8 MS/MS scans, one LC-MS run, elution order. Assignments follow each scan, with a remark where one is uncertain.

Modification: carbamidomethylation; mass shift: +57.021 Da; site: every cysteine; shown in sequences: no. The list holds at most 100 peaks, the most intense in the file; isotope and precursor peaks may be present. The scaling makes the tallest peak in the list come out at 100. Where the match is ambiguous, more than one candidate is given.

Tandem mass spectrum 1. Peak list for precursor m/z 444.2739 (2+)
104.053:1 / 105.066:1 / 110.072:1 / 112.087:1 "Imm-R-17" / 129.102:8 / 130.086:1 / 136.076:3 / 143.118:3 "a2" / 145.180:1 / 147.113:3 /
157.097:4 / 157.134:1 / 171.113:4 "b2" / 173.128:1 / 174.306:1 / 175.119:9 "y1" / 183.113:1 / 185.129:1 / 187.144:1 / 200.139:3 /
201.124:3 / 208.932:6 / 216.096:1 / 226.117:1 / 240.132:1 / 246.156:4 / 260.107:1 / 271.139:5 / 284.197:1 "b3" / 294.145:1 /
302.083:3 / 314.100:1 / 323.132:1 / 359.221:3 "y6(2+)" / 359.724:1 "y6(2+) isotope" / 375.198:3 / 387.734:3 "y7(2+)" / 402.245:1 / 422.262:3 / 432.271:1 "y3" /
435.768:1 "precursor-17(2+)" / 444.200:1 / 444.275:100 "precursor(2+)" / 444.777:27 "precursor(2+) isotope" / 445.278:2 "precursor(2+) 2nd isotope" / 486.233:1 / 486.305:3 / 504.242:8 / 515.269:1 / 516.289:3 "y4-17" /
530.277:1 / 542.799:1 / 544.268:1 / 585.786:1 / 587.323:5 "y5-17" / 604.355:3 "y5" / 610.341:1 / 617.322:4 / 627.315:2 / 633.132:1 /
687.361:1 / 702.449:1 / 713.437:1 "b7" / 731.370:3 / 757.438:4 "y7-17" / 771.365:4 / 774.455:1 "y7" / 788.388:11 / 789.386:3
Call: LGLATTRR
Conf.: 75%
Measured neutral mass: 886.533 Da
Likely also present: VGNLEEAR [z=2] - b2 157.097, y2 246.156, b3 271.139, y3 375.198, y4 504.242, y5 617.322, y6 731.370, y7 788.388

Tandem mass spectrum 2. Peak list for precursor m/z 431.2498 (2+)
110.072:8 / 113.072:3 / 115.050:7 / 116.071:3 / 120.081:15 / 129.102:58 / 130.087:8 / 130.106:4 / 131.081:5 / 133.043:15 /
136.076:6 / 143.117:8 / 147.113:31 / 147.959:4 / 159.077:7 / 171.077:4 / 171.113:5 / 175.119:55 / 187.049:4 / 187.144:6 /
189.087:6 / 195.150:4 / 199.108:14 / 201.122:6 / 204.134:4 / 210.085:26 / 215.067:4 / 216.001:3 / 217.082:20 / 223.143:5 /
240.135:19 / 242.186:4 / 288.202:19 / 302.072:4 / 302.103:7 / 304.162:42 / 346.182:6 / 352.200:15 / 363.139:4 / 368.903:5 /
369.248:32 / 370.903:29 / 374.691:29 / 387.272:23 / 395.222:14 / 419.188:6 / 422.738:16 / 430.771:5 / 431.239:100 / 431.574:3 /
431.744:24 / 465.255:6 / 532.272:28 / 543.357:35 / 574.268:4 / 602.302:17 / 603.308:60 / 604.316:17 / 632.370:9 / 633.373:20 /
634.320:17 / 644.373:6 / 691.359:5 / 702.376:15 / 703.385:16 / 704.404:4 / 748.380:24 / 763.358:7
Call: unknown
Measured neutral mass: 860.485 Da

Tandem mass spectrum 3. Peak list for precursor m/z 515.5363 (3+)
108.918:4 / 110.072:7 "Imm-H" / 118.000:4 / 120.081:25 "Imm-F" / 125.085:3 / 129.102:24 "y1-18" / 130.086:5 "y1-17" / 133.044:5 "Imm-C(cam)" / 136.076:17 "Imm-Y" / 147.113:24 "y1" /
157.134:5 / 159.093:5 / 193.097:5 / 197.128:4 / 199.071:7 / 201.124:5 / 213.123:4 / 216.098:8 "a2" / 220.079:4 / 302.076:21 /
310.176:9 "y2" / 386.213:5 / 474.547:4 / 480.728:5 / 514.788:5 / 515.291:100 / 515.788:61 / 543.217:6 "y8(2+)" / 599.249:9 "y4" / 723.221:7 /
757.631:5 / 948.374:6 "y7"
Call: NESEHSDFCEYK
Conf.: 90%
Protein match: Uncharacterized protein (BSQ49_05030, A0A3Q8CC04)
Measured neutral mass: 1543.587 Da

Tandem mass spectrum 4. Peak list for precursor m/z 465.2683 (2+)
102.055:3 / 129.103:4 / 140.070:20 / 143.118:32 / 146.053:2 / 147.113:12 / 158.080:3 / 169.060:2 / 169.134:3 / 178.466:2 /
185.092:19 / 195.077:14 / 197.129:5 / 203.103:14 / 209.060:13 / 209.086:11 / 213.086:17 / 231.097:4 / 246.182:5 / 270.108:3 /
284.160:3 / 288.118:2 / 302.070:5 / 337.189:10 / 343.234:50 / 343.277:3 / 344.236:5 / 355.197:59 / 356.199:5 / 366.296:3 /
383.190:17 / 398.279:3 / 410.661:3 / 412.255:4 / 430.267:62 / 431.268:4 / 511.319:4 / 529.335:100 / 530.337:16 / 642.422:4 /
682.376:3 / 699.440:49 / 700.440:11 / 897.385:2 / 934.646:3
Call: unknown
Measured neutral mass: 928.522 Da

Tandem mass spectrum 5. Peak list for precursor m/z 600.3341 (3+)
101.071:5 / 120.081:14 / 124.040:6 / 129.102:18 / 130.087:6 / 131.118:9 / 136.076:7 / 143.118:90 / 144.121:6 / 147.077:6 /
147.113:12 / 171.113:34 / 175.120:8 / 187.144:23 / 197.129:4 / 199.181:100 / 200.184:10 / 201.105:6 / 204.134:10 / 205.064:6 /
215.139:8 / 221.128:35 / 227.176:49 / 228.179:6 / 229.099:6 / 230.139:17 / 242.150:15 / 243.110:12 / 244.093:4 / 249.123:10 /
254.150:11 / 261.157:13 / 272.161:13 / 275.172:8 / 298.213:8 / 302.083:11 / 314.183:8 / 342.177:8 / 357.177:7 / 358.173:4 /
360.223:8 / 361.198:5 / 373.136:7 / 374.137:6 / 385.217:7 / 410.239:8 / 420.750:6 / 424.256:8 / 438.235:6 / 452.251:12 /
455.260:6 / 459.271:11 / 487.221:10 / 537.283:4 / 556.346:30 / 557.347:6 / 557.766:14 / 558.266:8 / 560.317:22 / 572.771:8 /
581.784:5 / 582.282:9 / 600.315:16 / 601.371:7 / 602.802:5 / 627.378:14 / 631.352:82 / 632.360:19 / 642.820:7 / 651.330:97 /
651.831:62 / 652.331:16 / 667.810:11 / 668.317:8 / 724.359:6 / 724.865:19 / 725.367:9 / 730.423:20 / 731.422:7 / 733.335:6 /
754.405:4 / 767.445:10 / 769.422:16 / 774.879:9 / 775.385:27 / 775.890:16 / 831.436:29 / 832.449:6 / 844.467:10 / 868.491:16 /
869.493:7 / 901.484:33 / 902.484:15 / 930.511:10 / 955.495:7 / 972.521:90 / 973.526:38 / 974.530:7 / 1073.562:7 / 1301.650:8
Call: no peptide assigned
Measured neutral mass: 1797.980 Da

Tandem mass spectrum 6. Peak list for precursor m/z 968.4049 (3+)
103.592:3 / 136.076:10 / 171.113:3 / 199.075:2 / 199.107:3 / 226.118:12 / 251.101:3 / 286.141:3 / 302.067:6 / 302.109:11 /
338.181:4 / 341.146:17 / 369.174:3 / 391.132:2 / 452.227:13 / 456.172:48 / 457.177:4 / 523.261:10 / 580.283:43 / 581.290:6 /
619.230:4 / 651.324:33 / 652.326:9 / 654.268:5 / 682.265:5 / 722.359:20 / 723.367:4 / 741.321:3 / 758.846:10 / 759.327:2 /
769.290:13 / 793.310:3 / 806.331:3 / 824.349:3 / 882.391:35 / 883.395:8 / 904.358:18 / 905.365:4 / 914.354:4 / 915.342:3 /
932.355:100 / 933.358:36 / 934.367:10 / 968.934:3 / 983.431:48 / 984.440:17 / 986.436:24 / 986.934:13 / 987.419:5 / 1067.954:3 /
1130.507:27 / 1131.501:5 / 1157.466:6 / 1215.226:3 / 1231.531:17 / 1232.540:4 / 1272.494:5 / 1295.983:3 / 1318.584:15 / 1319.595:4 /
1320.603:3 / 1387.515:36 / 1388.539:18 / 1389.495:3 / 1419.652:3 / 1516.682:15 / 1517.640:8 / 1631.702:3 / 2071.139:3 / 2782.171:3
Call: no peptide assigned
Measured neutral mass: 2902.193 Da

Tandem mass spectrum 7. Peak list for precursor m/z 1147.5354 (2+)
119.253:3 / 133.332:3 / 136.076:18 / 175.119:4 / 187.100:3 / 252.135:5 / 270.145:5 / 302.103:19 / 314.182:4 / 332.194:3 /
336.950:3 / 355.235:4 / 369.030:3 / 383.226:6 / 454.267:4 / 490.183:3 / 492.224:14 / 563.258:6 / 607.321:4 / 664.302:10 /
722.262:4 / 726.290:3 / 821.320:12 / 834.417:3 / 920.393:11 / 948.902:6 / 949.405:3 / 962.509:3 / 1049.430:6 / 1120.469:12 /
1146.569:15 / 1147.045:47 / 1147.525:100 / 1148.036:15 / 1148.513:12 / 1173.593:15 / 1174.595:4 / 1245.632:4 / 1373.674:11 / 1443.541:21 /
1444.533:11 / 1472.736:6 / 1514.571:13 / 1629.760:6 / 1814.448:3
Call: not identified
Measured neutral mass: 2293.056 Da

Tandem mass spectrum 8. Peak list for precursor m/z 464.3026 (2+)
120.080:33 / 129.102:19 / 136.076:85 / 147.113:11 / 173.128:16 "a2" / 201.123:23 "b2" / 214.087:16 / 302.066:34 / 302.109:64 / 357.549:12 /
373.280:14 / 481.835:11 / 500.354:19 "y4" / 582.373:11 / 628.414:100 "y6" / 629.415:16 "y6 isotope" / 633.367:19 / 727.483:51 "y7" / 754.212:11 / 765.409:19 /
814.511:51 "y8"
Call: LSVGAILVR
Conf.: 95%
Measured neutral mass: 926.591 Da

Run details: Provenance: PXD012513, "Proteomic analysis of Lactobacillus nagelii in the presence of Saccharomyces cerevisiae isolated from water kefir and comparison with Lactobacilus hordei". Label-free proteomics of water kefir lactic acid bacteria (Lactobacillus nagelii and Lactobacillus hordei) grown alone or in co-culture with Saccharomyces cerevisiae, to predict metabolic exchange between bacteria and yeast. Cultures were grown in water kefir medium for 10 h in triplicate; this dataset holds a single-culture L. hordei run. Conditions of this sample: organism: Liquorilactobacillus hordei; strain: TMW 1.1822; material: whole culture cells; treatment: none (single culture); time: 10 hour; medium: water kefir medium. Proteins were cut into peptides with trypsin. Which instrument and fragmentation? Q Exactive HF and HCD.